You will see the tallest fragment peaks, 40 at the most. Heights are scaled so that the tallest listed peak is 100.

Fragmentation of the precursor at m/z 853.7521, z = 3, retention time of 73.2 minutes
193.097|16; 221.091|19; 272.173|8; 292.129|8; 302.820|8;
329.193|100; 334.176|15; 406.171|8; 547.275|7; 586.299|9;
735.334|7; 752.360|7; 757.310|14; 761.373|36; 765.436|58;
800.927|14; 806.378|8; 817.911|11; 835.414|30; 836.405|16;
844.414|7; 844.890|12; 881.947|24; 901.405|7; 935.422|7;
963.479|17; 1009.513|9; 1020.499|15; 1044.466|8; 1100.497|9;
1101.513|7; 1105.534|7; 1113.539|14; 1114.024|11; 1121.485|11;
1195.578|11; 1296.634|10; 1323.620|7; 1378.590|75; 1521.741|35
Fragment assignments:
ion	m/z
y6	765.44
y8	1009.51
y9	1195.58
y10	1296.63
y12	1521.74
y12²⁺	761.37
y13²⁺	817.91
y15²⁺	881.95
y16²⁺	963.48
y17²⁺	1020.50
y18²⁺	1113.54
b2	221.09
b3	334.18
a2	193.10
internal YGA	292.13
internal NYGA	406.17
internal PQTWED	757.31
Matches:
1) GYIWNYGALPQTWEDPHLRDK | 0.99
Mods: none; Monoisotopic mass: 2558.2343 Da; Backbone bonds with an ion: 11 of 20; Protein match: Inorganic pyrophosphatase 2, mitochondrial (Ppa2, Q91VM9); Protein positions: 132-152; Protein's organism: Mus musculus; Residues the ladder does not order: G1-Y2, G7-A8, P10-Q11, E14-D15, P16-K21

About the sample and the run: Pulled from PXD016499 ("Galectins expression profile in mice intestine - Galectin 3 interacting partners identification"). Taxon: Mus musculus. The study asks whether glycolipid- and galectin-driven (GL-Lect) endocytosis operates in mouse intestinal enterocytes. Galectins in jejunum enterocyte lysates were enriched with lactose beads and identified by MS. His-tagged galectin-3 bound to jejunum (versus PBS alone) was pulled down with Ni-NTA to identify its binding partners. The sample: strain: C57BL/6; material: jejunum enterocytes. Enzyme: trypsin. Method used for fragmentation: HCD.